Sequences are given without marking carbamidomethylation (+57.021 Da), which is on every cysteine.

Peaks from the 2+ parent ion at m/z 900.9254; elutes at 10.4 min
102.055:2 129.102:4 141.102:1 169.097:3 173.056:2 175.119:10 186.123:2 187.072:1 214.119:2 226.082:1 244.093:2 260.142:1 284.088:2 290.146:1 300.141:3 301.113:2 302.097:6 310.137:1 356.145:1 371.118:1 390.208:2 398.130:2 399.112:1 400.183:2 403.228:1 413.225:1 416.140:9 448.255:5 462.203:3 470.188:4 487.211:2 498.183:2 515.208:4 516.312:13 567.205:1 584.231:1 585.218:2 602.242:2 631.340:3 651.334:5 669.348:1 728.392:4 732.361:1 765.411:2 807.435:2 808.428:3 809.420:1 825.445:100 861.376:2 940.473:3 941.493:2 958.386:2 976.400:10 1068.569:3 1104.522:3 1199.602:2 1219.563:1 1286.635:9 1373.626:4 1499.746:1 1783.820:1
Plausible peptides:
1. DGENVSMKDPPDLLDR: 99%
PTMs: none | Explained intensity: 83% | Cleavages seen: 14 of 15 | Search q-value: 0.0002 | Measured neutral mass: 1799.836 Da
Interpreted peaks: 175.119 [y1], 290.146 [y2], 403.228 [y3], 516.312 [y4], 631.340 [y5], 728.392 [y6], 825.445 [y7], 940.473 [y8], 1068.569 [y9], 1199.602 [y10], 1286.635 [y11], 1499.746 [y13], 173.056 [b2], 302.097 [b3], 416.140 [b4], 515.208 [b5], 602.242 [b6], 861.376 [b8], 976.400 [b9], 807.435 [y7-H2O], 284.088 [b3-H2O], 398.130 [b4-H2O], 399.112 [b4-NH3], 498.183 [b5-NH3], 584.231 [b6-H2O], 585.218 [b6-NH3], 958.386 [b9-H2O], 487.211 [a5], 186.123 [NV-CO internal], 187.072 [GE internal], 214.119 [NV internal], 226.082 [EN-H2O internal], 244.093 [EN internal], 260.142 [MK internal], 301.113 [GEN internal], 310.137 [DPP internal], 400.183 [GENV internal], 462.203 [SMKD internal], 651.334 [PPDLLD internal], 102.055 [imm. E]

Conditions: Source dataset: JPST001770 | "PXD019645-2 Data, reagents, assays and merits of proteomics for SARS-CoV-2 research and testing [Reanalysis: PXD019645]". Protein digestion was performed with trypsin. Data were collected on Orbitrap Fusion Lumos.